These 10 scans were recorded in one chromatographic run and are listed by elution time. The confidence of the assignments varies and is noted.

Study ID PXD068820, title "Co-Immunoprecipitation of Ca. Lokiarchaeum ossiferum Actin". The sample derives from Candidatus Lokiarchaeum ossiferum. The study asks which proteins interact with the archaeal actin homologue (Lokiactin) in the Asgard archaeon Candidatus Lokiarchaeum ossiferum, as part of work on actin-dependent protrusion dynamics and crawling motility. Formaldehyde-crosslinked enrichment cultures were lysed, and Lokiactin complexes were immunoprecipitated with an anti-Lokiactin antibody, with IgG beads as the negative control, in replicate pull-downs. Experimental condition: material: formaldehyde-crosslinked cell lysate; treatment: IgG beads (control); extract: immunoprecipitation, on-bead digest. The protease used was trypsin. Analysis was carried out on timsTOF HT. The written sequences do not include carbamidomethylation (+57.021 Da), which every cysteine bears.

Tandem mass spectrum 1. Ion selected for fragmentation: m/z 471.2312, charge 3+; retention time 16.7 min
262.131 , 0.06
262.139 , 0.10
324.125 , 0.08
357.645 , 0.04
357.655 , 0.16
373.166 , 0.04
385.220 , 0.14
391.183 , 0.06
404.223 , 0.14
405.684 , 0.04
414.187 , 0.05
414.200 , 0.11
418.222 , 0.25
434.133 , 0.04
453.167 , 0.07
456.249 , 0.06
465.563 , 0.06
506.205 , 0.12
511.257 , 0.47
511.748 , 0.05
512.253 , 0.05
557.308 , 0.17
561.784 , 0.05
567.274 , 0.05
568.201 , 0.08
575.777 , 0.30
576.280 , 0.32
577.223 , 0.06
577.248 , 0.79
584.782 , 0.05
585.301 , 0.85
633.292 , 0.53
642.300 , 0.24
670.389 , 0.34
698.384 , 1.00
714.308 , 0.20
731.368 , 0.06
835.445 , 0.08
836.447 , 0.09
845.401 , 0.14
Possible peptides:
#1 IRDAELHADEDK: almost certain
Peak labels: 262.139 [y2] | 357.655 [y6^2] | 373.166 [y3-H2O] | 385.220 [b3] | 391.183 [y3] | 405.684 [y7-NH3^2] | 414.200 [y7^2] | 418.222 [b7^2] | 456.249 [b4] | 465.563 [parent-NH3^3] | 506.205 [y4] | 511.257 [b9^2] | 557.308 [a5] | 567.274 [b10-NH3^2] | 575.777 [b10^2] | 576.280 [b10^2+i] | 577.248 [y5] | 585.301 [b5] | 633.292 [b11^2] | 670.389 [a6] | 698.384 [b6] | 714.308 [y6] | 835.445 [b7]

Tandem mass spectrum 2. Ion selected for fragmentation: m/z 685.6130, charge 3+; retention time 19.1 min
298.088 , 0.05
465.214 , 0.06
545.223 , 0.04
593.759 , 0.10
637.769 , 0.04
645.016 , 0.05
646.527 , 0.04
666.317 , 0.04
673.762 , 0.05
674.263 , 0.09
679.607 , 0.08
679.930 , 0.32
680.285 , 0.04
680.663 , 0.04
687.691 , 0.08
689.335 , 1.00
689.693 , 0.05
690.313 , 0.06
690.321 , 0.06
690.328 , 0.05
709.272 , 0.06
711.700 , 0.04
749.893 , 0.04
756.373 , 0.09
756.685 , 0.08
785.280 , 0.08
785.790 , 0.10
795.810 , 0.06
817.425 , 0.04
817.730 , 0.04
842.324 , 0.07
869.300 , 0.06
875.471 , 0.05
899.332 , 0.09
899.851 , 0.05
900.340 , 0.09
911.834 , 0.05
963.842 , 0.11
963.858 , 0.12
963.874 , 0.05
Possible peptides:
#1 KEDLCTACHACEDACSK: highly likely
Peak labels: 465.214 [y4] | 593.759 [b10^2] | 673.762 [b11^2] | 679.607 [parent-H2O^3] | 679.930 [parent-NH3^3] | 709.272 [y6] | 785.280 [y13^2] | 795.810 [b13^2] | 869.300 [y7] | 899.332 [y15^2] | 963.858 [y16^2]

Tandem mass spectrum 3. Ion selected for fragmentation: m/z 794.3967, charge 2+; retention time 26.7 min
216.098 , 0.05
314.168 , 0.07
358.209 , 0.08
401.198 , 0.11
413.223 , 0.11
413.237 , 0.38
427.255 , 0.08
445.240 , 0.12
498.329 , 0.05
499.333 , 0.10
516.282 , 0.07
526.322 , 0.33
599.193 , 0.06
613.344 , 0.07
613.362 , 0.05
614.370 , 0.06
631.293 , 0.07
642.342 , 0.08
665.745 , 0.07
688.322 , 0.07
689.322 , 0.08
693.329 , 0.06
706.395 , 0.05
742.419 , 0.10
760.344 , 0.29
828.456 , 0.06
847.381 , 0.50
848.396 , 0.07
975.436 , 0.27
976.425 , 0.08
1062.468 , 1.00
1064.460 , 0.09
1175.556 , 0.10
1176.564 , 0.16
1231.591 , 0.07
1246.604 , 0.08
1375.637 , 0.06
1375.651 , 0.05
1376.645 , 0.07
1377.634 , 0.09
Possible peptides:
#1 IVEAISQSEDASNPK: almost certain
Peak labels: 216.098 [int. SQ] | 358.209 [y3] | 413.237 [b4] | 445.240 [y4] | 498.329 [a5] | 516.282 [y5] | 526.322 [b5] | 613.362 [b6] | 631.293 [y6] | 688.322 [y13^2] | 760.344 [y7] | 828.456 [b8] | 847.381 [y8] | 975.436 [y9] | 1062.468 [y10] | 1175.556 [y11] | 1246.604 [y12] | 1375.637 [y13] | 1376.645 [y13+i]

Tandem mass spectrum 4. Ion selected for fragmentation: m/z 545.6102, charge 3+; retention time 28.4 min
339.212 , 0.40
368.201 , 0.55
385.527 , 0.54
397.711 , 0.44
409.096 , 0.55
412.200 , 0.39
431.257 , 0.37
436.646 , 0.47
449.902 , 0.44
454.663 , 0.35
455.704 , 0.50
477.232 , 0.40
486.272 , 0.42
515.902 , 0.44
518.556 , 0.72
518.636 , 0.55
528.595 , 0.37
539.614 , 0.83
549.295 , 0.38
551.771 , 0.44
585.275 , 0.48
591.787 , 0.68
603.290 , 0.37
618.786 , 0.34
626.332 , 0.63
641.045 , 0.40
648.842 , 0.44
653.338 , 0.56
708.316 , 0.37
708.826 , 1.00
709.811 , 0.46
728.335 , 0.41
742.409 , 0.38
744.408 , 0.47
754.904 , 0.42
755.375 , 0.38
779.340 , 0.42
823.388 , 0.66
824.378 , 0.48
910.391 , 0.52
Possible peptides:
#1 QRQVNVSCQNVFR: about even
Peak labels: 397.711 [b7-H2O^2] | 412.200 [y6^2] | 539.614 [parent-H2O^3] | 603.290 [y10-NH3^2] | 626.332 [b5] | 823.388 [y6]

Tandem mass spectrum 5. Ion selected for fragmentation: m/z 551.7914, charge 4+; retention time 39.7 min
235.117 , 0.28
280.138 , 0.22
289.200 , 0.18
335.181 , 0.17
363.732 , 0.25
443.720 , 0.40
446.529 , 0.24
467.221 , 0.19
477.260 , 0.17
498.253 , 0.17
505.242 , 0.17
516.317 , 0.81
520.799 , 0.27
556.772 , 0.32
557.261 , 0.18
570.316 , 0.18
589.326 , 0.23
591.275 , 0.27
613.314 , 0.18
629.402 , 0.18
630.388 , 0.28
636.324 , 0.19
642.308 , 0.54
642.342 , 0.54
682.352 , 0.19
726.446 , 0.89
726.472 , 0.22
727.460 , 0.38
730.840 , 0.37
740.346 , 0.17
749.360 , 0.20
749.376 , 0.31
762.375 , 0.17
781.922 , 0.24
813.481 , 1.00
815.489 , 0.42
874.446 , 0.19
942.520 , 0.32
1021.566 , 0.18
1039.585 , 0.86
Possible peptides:
#1 AAHPGAHLLCHPESPIEVLR: highly likely
Peak labels: 235.117 [int. HP] | 280.138 [b3] | 363.732 [y6^2] | 516.317 [y4] | 629.402 [y5] | 642.308 [b7] | 642.342 [y17^3] | 726.446 [y6] | 730.840 [b14-H2O^2] | 781.922 [y13^2] | 813.481 [y7] | 942.520 [y8] | 1021.566 [y9-H2O] | 1039.585 [y9]

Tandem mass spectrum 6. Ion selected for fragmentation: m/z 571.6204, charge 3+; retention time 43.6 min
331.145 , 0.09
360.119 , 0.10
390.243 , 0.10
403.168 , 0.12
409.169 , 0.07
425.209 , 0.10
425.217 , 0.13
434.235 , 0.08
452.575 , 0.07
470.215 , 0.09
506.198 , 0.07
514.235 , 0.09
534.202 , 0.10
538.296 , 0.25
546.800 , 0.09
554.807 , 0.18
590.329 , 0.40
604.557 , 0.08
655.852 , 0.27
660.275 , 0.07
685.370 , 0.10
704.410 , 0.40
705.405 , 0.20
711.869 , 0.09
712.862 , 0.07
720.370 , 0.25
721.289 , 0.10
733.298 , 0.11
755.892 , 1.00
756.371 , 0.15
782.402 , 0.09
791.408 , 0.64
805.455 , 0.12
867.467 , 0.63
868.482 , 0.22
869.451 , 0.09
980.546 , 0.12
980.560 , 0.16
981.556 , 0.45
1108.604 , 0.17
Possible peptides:
#1 MAAEMAQLYSNISKR: almost certain
Peak labels: 331.145 [int. MAQ] | 390.243 [y3] | 403.168 [b4] | 434.235 [y7^2] | 534.202 [b5] | 554.807 [y9^2] | 590.329 [y10^2] | 655.852 [y11^2] | 704.410 [y6] | 711.869 [y12-NH3^2] | 720.370 [y12^2] | 733.298 [b7] | 755.892 [y13^2] | 782.402 [y14-H2O^2] | 791.408 [y14^2] | 867.467 [y7] | 980.546 [y8] | 1108.604 [y9]

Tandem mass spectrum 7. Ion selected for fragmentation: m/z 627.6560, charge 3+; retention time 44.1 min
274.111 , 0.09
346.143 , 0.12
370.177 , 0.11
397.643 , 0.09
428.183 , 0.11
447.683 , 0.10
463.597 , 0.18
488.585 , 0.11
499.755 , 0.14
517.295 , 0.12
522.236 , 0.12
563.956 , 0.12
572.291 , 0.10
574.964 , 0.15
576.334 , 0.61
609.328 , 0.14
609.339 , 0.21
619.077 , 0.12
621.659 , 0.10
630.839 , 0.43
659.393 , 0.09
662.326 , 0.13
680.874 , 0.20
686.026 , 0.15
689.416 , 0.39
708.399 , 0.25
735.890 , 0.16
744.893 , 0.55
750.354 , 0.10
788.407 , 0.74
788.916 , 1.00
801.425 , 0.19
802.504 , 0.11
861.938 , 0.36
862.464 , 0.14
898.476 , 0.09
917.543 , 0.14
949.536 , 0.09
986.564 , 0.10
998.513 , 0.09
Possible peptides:
#1 SAFSEVSSHQLVGYTLR: highly likely
Peak labels: 574.964 [y15^3] | 609.339 [y5] | 621.659 [parent-H2O^3] | 630.839 [y11^2] | 708.399 [y6] | 735.890 [y13-H2O^2] | 744.893 [y13^2] | 788.407 [y14^2] | 861.938 [y15^2] | 949.536 [y8]

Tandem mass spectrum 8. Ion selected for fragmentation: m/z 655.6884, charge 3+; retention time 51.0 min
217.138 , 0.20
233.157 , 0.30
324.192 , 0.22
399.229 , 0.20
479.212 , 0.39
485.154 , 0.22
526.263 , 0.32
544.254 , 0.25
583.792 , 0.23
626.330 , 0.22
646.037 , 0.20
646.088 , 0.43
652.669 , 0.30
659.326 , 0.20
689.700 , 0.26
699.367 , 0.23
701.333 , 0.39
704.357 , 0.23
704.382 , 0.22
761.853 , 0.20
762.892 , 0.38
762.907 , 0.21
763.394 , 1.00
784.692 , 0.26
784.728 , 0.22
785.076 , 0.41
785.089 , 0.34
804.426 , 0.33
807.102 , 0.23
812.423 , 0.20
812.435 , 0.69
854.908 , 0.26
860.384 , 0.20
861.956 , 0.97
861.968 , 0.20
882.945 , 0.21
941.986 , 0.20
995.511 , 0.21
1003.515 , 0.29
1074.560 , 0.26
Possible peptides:
#1 EIVVEAIHAGLECGVIGAK: highly likely
Peak labels: 324.192 [b3-H2O] | 704.382 [y7] | 762.892 [y15^2] | 812.435 [y16^2] | 861.968 [y17^2] | 1003.515 [y10] | 1074.560 [y11]

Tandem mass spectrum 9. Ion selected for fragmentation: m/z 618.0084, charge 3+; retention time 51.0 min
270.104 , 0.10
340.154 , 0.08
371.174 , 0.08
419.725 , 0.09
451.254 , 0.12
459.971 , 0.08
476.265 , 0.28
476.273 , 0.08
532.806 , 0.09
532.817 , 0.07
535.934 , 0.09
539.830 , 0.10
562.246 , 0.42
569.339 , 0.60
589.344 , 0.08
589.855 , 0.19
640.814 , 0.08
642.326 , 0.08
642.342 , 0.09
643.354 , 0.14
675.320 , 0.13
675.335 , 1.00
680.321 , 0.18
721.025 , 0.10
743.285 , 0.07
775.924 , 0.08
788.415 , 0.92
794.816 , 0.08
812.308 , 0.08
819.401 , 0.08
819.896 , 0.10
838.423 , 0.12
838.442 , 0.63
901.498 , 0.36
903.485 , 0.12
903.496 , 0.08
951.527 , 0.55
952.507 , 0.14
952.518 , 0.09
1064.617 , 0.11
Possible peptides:
#1 AREIVPGDLLILNEGDK: highly likely
Peak labels: 419.725 [b8^2] | 451.254 [y8^2] | 476.265 [b9^2] | 532.806 [b10^2] | 562.246 [y5] | 569.339 [b5] | 589.344 [b11^2] | 642.342 [y12^2] | 675.335 [y6] | 788.415 [y7] | 838.442 [b8] | 901.498 [y8] | 951.527 [b9] | 1064.617 [b10]

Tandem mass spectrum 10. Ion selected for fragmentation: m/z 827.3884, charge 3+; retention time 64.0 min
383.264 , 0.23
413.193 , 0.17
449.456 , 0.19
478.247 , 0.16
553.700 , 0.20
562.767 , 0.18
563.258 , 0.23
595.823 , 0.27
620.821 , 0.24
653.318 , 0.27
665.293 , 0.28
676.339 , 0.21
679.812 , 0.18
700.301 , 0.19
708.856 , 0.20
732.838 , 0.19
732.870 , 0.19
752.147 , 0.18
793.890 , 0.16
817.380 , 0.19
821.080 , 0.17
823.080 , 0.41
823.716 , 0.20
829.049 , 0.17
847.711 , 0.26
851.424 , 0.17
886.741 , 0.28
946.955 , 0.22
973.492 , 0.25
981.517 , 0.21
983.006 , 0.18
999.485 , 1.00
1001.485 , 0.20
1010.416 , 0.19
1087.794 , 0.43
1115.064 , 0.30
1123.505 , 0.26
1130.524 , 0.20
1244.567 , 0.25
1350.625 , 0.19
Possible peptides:
#1 EQQNAFYEILNMPNLNEEQR: highly likely
Peak labels: 700.301 [b6-H2O] | 999.485 [y8] | 1010.416 [b8] | 1123.505 [b9] | 1130.524 [y9] | 1244.567 [y10] | 1350.625 [b11]